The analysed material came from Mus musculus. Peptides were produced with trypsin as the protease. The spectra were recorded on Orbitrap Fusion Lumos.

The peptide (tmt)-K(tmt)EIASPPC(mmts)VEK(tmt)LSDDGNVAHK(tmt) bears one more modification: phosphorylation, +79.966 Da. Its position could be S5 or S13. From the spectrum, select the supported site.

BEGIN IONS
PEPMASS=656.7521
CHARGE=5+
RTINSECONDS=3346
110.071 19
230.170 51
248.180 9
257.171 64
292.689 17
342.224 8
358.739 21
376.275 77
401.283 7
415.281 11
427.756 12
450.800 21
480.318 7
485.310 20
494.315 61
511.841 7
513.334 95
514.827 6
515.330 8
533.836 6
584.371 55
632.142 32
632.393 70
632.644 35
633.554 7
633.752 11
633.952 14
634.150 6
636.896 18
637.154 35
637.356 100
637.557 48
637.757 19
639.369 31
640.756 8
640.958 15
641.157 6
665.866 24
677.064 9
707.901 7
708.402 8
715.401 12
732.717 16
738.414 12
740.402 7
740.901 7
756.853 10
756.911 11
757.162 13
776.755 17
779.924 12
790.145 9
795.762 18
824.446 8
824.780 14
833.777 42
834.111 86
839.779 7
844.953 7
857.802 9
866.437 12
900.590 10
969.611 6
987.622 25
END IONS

The ion evidence from b5²⁺ at 494.315, b11³⁺ at 639.369 and b5 at 987.622 matches a modified S13 and not a modification on S5. Result: site S13, (tmt)-K(tmt)EIASPPC(mmts)VEK(tmt)LS(ph)DDGNVAHK(tmt).

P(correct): 98%
Annotated peaks:
376.275: y1
513.334: y2
257.171: y2²⁺
584.371: y3
292.689: y3²⁺
342.224: y4²⁺
427.756: y6²⁺
358.739: b2²⁺
415.281: b3²⁺
900.590: b4
450.800: b4²⁺
987.622: b5
494.315: b5²⁺
665.866: b8²⁺
715.401: b9²⁺
779.924: b10²⁺
639.369: b11³⁺
677.064: b12³⁺
866.437: b17³⁺
969.611: b5-H2O
485.310: b5-H2O²⁺
533.836: b6-H2O²⁺
637.154: prec-H3PO4⁵⁺
110.071: immonium H
230.170: intact tag
637.356: prec-H3PO4⁵⁺ isotope
637.557: prec-H3PO4⁵⁺ 2nd isotope
637.757: prec-H3PO4⁵⁺ 3rd isotope